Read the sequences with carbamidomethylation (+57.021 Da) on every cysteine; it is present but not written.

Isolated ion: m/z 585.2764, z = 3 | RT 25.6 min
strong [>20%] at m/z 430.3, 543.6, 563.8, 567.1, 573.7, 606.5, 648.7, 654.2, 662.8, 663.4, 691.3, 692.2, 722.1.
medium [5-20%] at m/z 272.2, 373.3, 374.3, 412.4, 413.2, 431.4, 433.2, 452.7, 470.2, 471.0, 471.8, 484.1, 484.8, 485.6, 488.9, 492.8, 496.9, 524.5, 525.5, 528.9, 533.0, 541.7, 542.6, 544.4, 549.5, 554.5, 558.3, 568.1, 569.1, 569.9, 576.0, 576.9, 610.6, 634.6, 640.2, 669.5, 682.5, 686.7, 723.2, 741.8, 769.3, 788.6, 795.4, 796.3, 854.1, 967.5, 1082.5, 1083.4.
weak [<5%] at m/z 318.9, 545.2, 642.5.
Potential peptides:
#1 YM[+15.9949]REEELDEIGTPR [near certain]
Modifications: oxidation on M2; Chemical formula: C73H116N20O28S; Calculated monoisotopic mass: 1752.7989 Da; Precursor mass error: +4.8 ppm; Share of listed intensity explained: 44%; Bonds covered: 7 of 13; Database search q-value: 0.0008; Measured neutral mass: 1752.807 Da; Stretches of unproven order: Y1-M2, R3-L7, P13-R14
Peaks accounted for:
272.2 → y_2
373.3 → y_3
374.3 → y_3 isotope
412.4 → y_4-H2O
430.3 → y_4
431.4 → y_4 isotope
533.0 → b_8-H2O++
541.7 → b_8++
543.6 → y_5
544.4 → y_5 isotope
606.5 → b_9++
662.8 → b_10++
691.3 → b_11++
722.1 → y_12++
741.8 → b_12++
967.5 → b_7
1082.5 → b_8
1083.4 → b_8 isotope

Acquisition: Source organism: Trypanosoma brucei. Conditions of this sample: material: cell lysate; treatment: affinity pull-down with TbUMSBP2 bait; extract: high-salt eluate, SDS-PAGE gel band, tryptic digest. The proteins had been digested by trypsin. MS/MS on LTQ Orbitrap, fragmentation by CID. Fragments were measured at unit resolution, so match them within 0.5 m/z.